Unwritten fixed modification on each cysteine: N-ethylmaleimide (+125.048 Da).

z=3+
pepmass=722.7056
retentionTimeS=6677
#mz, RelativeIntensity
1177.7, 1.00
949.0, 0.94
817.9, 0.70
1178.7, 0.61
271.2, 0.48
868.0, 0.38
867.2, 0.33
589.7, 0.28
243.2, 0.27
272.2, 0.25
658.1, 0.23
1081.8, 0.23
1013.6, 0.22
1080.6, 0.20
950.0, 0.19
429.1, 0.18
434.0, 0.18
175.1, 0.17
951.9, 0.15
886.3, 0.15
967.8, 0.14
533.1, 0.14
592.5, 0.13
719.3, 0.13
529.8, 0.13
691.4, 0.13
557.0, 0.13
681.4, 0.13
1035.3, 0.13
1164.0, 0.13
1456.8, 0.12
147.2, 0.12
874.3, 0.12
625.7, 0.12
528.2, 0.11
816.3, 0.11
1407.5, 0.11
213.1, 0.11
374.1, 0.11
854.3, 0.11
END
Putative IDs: {"[+42.0106]-VEYVFGDHPLIQFQYIR": "90%"}
Elemental formula: C104H148N24O27; Monoisotopic mass: 2165.0946 Da; Matched intensity: 62%; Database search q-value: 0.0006
Annotation: 175.1 y(1), 854.3 y(6), 967.8 y(7), 1080.6 y(8), 1177.7 y(9), 589.7 y(9)++, 658.1 y(10)++, 817.9 y(13)++, 867.2 y(14)++, 949.0 y(15)++, 271.2 b(2), 434.0 b(3), 533.1 b(4), 719.3 b(6)-H2O, 243.2 a(2), 1178.7 y(9) isotope

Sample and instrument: Species in the dataset: Homo sapiens and Mus musculus. Proteins were digested with trypsin. The instrument was Orbitrap Fusion Lumos, and the fragmentation method was HCD. Expect fragment mass errors of up to 0.5 m/z.